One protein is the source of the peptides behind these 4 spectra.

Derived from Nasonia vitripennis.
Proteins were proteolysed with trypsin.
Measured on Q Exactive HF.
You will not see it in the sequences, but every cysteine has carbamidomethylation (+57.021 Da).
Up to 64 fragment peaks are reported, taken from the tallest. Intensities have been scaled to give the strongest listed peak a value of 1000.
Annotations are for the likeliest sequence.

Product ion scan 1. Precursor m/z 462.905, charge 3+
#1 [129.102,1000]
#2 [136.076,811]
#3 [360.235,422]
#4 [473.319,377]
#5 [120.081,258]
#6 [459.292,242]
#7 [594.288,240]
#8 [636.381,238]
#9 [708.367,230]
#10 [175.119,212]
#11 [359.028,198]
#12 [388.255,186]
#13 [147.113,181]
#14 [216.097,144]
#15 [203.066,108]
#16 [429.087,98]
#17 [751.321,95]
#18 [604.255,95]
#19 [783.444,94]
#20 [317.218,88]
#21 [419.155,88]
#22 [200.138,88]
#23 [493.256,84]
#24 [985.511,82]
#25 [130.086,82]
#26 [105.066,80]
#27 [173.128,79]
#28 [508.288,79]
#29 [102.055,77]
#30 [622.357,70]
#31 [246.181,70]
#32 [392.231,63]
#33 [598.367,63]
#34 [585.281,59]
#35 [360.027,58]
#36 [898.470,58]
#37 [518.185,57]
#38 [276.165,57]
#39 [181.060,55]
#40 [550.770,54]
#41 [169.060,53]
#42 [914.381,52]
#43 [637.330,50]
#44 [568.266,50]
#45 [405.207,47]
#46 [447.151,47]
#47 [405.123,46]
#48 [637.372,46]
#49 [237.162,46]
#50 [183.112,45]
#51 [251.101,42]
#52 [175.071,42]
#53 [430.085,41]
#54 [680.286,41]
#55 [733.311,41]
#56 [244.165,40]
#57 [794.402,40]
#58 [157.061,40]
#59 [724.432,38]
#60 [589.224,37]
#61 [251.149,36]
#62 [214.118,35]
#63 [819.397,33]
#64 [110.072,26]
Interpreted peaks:
m/z 120.081: Imm-F
m/z 136.076: Imm-Y
m/z 175.071: SD-CO internal
m/z 175.119: y1
m/z 183.112: b2-NH3
m/z 200.138: b2
m/z 203.066: SD internal
m/z 237.162: y4++
m/z 360.235: y3
m/z 392.231: y6++
m/z 405.123: SDSD internal
m/z 473.319: y4
m/z 493.256: y8++
m/z 550.770: y9++
m/z 585.281: y10-H2O++
m/z 594.288: y10++
m/z 604.255: b6
m/z 636.381: y5
m/z 733.311: b7-H2O
m/z 751.321: b7
m/z 783.444: y6
m/z 898.470: y7
m/z 914.381: b8
m/z 985.511: y8
Putative peptide: AKSDSDFYIGKR (very strong, 99%)
Likely interfering peptide: EGDYAAAVK, 2+, precursor 462.23. Ions: y1 147.113, y2 246.181, y3 317.218, y4 388.255, y5 459.292, y6 622.357, y8 794.402

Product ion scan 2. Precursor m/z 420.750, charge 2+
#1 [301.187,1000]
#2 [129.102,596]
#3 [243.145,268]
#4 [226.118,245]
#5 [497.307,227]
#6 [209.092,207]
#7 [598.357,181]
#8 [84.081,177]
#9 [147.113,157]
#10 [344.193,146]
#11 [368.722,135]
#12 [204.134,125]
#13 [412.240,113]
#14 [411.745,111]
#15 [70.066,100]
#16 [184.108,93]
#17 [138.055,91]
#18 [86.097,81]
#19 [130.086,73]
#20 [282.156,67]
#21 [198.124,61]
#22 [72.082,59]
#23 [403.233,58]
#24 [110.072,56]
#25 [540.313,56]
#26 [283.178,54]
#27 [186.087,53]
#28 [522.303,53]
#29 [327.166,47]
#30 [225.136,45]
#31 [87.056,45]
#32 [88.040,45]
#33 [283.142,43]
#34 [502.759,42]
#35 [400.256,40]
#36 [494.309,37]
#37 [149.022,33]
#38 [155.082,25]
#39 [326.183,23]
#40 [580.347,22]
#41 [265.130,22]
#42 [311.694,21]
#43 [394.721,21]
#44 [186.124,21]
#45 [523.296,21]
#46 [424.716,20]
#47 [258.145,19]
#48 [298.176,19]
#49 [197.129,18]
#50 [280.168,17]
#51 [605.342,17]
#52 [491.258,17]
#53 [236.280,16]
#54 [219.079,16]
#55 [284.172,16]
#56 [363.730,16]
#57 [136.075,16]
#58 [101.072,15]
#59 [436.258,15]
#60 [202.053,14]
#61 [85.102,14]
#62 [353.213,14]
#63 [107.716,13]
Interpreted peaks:
m/z 70.066: Imm-P
m/z 72.082: Imm-V
m/z 84.081: Imm-K-NH3
m/z 87.056: a1
m/z 129.102: y1-H2O
m/z 130.086: y1-NH3
m/z 147.113: y1
m/z 155.082: PG internal
m/z 186.124: y2-H2O
m/z 197.129: PV internal
m/z 204.134: y2
m/z 225.136: b2-H2O
m/z 226.118: b2-NH3
m/z 243.145: b2
m/z 280.168: TPV-H2O internal
m/z 283.178: y3-H2O
m/z 298.176: TPV internal
m/z 301.187: y3
m/z 326.183: b3-H2O
m/z 327.166: b3-NH3
m/z 344.193: b3
m/z 363.730: y7++
m/z 400.256: y4
m/z 411.745: precursor-H2O++
m/z 412.240: precursor-NH3++
m/z 497.307: y5
m/z 522.303: b5-H2O
m/z 540.313: b5
m/z 580.347: y6-H2O
m/z 598.357: y6
Putative peptide: NKTPVPGK (very strong, 99%)

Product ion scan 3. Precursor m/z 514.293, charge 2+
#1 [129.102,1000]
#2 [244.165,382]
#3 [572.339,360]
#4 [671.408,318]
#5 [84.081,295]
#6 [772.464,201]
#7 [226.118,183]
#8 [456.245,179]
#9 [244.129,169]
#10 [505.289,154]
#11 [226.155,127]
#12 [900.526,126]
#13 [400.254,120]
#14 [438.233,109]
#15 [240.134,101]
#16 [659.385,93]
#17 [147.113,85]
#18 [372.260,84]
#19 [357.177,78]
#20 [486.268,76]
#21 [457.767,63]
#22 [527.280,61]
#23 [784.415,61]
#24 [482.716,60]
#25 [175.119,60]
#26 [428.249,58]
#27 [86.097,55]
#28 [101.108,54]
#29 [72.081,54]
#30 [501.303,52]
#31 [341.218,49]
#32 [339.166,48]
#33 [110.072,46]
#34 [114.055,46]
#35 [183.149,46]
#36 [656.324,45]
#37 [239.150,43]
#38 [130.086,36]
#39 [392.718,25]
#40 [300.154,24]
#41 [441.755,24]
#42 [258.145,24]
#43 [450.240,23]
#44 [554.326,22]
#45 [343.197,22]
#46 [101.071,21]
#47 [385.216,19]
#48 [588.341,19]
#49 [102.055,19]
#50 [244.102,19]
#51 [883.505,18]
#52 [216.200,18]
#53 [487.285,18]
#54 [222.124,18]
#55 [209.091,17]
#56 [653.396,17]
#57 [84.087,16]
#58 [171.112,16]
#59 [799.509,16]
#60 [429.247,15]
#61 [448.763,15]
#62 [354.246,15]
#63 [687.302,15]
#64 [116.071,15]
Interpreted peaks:
m/z 72.081: Imm-V
m/z 84.081: Imm-K-NH3
m/z 101.108: Imm-K
m/z 102.055: Imm-E
m/z 114.055: b1
m/z 129.102: y1-H2O
m/z 130.086: y1-NH3
m/z 147.113: y1
m/z 171.112: VA internal
m/z 226.155: y2-H2O
m/z 240.134: EK-H2O internal
m/z 244.129: DK internal
m/z 244.165: y2
m/z 258.145: EK internal
m/z 300.154: VAE internal
m/z 339.166: b3-H2O
m/z 343.197: DKV internal
m/z 357.177: b3
m/z 372.260: y3
m/z 392.718: b7++
m/z 400.254: y7++
m/z 428.249: a4
m/z 438.233: b4-H2O
m/z 448.763: y8-H2O++
m/z 456.245: b4
m/z 457.767: y8++
m/z 501.303: y4
m/z 505.289: precursor-H2O++
m/z 527.280: b5
m/z 554.326: y5-H2O
m/z 572.339: y5
m/z 653.396: y6-H2O
m/z 656.324: b6
m/z 671.408: y6
m/z 784.415: b7
m/z 799.509: y7
Putative peptide: [+42.0106]-ADKVAEKPK (very strong, 99%)

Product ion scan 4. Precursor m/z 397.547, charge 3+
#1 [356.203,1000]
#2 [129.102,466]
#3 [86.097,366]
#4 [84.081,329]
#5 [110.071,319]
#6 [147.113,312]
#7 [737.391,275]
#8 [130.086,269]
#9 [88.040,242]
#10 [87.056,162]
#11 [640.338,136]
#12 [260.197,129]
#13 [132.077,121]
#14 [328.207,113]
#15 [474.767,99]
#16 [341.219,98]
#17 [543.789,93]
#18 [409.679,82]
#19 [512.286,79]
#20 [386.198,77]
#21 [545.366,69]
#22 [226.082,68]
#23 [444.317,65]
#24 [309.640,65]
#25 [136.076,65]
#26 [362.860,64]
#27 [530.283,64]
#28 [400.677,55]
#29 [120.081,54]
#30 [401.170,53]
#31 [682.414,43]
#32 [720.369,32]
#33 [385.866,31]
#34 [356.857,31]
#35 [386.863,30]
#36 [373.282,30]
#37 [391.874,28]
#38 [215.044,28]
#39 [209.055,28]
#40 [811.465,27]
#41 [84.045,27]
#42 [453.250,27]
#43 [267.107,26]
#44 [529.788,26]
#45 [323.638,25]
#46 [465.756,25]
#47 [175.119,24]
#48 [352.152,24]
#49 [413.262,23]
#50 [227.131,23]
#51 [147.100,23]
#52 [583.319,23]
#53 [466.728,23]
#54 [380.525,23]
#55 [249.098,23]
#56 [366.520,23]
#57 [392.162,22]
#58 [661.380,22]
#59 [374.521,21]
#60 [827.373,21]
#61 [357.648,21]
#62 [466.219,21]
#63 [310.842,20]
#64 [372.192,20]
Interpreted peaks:
m/z 84.045: Imm-E-H2O
m/z 84.081: Imm-K-NH3
m/z 86.097: Imm-L/I
m/z 87.056: a1
m/z 110.071: Imm-H
m/z 129.102: y1-H2O
m/z 130.086: y1-NH3
m/z 147.113: y1
m/z 226.082: b2-NH3
m/z 260.197: y2
m/z 323.638: b5++
m/z 373.282: y3
m/z 391.874: precursor-NH3+++
m/z 400.677: b7-H2O++
m/z 401.170: b7-NH3++
m/z 409.679: b7++
m/z 444.317: y4
m/z 466.219: b8++
m/z 474.767: y8++
m/z 529.788: y9-H2O++
m/z 530.283: y9-NH3++
m/z 545.366: y5
m/z 811.465: y7
Putative peptide: NQHEHTALLK (very strong, 99%)

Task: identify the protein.
Large ribosomal subunit protein eL33 (A0A7M7QF19).

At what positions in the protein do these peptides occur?
ADKVAEKPK (2-10), NQHEHTALLK (52-61), AKSDSDFYIGKR (67-78), NKTPVPGK (87-94).

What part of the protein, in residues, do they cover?
The sequence coverage is 39 of 144 residues, equal to 27%.